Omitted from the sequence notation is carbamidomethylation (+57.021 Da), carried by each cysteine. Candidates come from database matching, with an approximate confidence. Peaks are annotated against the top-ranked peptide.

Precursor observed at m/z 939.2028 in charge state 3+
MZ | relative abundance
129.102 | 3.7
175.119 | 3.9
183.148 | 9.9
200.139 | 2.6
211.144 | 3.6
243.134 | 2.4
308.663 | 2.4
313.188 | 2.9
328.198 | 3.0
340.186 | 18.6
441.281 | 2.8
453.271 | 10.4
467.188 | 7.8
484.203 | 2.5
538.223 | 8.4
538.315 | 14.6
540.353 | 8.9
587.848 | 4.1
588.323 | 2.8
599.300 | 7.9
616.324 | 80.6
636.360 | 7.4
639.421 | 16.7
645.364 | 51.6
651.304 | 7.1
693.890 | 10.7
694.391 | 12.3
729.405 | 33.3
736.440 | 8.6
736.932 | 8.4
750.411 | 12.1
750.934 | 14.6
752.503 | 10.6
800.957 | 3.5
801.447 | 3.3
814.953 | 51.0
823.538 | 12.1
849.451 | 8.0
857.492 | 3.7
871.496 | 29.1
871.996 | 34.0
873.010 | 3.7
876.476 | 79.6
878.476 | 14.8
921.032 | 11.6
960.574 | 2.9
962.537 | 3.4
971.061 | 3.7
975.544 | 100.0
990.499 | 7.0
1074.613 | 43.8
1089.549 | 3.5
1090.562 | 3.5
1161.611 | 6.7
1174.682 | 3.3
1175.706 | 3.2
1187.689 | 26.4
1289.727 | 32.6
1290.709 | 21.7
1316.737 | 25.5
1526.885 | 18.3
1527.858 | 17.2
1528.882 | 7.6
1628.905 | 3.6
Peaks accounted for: 175.12 y1 +R, 616.32 y5, 308.66 y5++, 729.41 y6 +L, 876.48 y7 +F, 975.54 y8 +V, 1074.61 y9 +V, 1187.69 y10 +L, 1316.74 y11 +E, 1526.89 y13 +PI, 200.14 b2 +KA, 328.20 b3 +Q, 441.28 b4 +L, 540.35 b5 +V, 639.42 b6 +V, 752.50 b7 +I, 823.54 b8 +A, 538.32 b10++ +HD, 1174.68 b11 +V, 587.85 b11++, 1289.73 b12 +D, 645.36 b12++, 693.89 b13++ +P, 1628.91 b15 +IE, 814.95 b15++, 871.50 b16++ +L, 921.03 b17++ +V, 599.30 y5-NH3, 636.36 b12-H2O++, 183.15 int(PI-CO), 211.14 int(PI), 243.13 int(IE), 313.19 int(AQL), 340.19 int(PIE), 453.27 int(PIEL), 467.19 int(HDVD), 694.39 b13++ M+1, 872.00 b16++ M+1
Peptide call: KAQLVVIAHDVDPIELVVFLPALCR
Match confidence: 99%
Modified residues: only the fixed ones | Elemental formula: C130H215N33O34S | Mass error: +1.3 ppm | Share of listed intensity explained: 81% | Bonds covered: 19 of 24 | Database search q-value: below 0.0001 | Protein: Large ribosomal subunit protein eL8 (RPL7A, P62424) | Taxon: Homo sapiens | Observed mass: 2814.587 Da | Residues whose order the peaks leave open: K1-A2, H9-D10, P21-C24

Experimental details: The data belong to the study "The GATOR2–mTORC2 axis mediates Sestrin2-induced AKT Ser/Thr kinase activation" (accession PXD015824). Sample origin: Homo sapiens. Sample details: strain: HepG2; material: cell lysate; extract: anti-Flag pull-down; time: 24 h after adenovirus. The digesting enzyme was trypsin. The instrument in this experiment was Orbitrap Fusion; ions were fragmented by HCD.